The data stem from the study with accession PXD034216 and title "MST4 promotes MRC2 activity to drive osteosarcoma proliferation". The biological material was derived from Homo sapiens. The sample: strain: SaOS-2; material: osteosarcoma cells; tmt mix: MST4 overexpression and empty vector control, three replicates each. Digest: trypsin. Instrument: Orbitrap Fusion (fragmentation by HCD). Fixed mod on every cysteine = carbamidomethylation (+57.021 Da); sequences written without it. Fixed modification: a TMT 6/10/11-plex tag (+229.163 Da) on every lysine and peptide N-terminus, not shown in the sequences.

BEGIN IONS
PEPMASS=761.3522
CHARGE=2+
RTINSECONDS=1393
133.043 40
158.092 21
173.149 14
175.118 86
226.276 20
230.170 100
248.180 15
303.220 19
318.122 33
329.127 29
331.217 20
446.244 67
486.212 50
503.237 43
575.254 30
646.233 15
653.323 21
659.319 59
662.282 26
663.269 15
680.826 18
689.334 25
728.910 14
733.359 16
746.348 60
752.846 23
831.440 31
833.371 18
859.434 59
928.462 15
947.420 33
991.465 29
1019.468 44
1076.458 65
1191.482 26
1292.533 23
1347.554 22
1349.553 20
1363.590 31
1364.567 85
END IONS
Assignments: 133.043 = immonium C(cam) | 158.092 = y1-NH3 | 175.118 = y1 | 230.170 = cleaved tag | 303.220 = a1 | 318.122 = y2-NH3 | 329.127 = internal-CPA | 331.217 = b1 | 446.244 = b2 | 486.212 = y4-NH3 | 503.237 = y4 | 663.269 = y5 | 689.334 = b4 | 746.348 = b5 | 831.440 = a6 | 833.371 = y7 | 859.434 = b6 | 947.420 = y8 | 991.465 = a7 | 1019.468 = b7 | 1076.458 = y9 | 1191.482 = y10
Plausible peptides:
1. TDENGLCPACR (99%)
PTMs: only the fixed ones
Share of listed intensity explained: 66%
Bonds covered: 8 of 10
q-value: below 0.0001